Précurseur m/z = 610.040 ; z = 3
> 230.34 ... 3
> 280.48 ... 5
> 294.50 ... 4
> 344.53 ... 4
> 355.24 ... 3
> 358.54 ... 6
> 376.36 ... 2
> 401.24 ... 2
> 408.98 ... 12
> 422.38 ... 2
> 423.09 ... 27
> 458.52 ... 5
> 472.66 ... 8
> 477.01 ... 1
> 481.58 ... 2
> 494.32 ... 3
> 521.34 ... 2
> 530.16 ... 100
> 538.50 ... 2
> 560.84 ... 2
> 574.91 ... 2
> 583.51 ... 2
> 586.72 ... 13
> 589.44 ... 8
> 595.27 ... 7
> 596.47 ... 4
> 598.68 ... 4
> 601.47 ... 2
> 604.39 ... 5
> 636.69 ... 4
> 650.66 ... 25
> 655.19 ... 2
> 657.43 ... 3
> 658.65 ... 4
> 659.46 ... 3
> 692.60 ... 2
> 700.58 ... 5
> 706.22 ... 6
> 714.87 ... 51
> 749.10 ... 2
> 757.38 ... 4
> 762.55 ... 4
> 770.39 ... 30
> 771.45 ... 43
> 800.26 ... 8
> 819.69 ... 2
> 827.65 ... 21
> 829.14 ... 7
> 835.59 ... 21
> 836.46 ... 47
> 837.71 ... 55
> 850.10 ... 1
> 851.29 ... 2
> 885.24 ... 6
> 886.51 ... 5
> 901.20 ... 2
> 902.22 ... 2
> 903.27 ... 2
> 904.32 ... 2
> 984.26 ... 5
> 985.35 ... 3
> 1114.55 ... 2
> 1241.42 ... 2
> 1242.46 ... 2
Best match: (tmt)-K(tmt)QEVDLQQLIR
ID confidence: almost certain, 99%
Could also be: none in contention
Chemical formula: C75[13C]8H144N20[15N]2O23 | Calculated mass: 1827.0984 Da | Share of listed intensity explained: 54% | Bonds covered: 9 of 10 | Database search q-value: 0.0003 | Source protein: Gasdermin-E (GSDME, O60443) | Species: Homo sapiens | Precursor neutral mass: 1827.098 Da
Ion assignments: b5^2 (530.16) | b8^2 (714.87) | b9^2 (771.45) | y6 (770.39) | b3^2 (423.09) | b7^2 (650.66) | b10^2 (827.65) | b6^2 (586.72) | b4^2 (472.66) | y7 (885.24) | y8 (984.26) | y8 iso1 (985.35) | y3 (401.24) | y10 (1241.42)

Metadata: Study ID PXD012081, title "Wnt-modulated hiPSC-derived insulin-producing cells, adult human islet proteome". The sample was prepared from Homo sapiens. The sample: run type: fraction series; material: hiPSC-derived pancreatic endocrine cells and adult pancreatic islets (mixed in TMT pool); extract: basic pH reversed-phase peptide fraction. The sample was digested using trypsin. Instrument: Orbitrap Fusion; fragmentation: CID. Low-resolution MS/MS; allow 0.5 m/z on fragment masses.